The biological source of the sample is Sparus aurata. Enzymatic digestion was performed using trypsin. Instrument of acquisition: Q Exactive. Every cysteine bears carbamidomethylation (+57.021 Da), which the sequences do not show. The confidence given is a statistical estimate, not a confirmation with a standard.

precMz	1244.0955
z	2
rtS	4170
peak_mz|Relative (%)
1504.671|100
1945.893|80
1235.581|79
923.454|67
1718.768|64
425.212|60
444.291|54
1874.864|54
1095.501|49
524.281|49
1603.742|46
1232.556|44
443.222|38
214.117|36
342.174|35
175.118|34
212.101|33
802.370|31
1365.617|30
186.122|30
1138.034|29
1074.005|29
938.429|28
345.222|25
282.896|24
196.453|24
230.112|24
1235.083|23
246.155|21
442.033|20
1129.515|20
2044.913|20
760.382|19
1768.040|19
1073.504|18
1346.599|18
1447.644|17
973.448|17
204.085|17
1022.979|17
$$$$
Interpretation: NVQTVAGVDVGTNHGDYSNDVVAR (99%)
Calculated monoisotopic mass: 2486.1786 Da | Precursor mass error: -0.9 ppm | Backbone bonds with an ion: 18 of 23 | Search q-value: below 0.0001 | Measured neutral mass: 2486.176 Da | Residues the ladder does not order: N1-V2, G7-V8, G15-D16, S18-D20
Interpreted peaks: [(1504.67, "y14"), (1945.89, "y19"), (1235.58, "parent-17^2+"), (923.45, "y8"), (1718.77, "y16"), (425.21, "b4-18"), (444.29, "y4"), (1874.86, "y18"), (1095.50, "y10"), (524.28, "b5-18"), (1603.74, "y15"), (1232.56, "y11"), (443.22, "b4"), (214.12, "b2"), (342.17, "b3"), (175.12, "y1"), (212.10, "int. QT-18"), (802.37, "y15^2+"), (186.12, "a2"), (1074.01, "y21^2+ iso1"), (345.22, "y3"), (230.11, "int. QT"), (1235.08, "parent-18^2+"), (246.16, "y2"), (760.38, "y7"), (1073.50, "y21^2+"), (1346.60, "y12"), (1447.64, "y13"), (973.45, "y19^2+"), (1022.98, "y20^2+")]